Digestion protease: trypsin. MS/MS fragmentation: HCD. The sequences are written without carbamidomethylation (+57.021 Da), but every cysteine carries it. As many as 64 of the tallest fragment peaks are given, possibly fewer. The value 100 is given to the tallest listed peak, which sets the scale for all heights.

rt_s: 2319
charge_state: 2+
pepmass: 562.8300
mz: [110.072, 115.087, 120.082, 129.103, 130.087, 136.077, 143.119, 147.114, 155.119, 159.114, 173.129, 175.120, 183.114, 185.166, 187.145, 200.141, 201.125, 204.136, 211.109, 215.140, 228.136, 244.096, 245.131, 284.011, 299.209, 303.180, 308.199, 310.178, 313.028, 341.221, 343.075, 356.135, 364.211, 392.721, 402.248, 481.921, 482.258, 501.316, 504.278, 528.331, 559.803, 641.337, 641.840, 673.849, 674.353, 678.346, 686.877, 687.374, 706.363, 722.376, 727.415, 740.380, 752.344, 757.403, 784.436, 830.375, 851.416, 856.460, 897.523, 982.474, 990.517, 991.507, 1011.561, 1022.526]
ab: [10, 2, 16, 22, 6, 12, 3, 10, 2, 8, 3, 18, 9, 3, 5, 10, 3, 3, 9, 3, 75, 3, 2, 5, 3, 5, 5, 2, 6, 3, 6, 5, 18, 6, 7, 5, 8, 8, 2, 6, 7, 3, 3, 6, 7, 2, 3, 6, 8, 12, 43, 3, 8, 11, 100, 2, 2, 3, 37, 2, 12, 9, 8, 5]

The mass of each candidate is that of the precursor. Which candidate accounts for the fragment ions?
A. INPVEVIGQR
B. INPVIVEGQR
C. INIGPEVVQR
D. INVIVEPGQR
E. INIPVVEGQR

C (INIGPEVVQR). Match counts for b and y ions: 5 for A, 5 for B, 12 for C, 5 for D and 9 for E.

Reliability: 0.99
Annotation: 175.120: y1; 303.180: y2; 402.248: y3; 501.316: y4; 727.415: y6; 364.211: y6(2+); 784.436: y7; 392.721: y7(2+); 897.523: y8; 1011.561: y9; 228.136: b2; 341.221: b3; 211.109: b2-NH3; 200.141: a2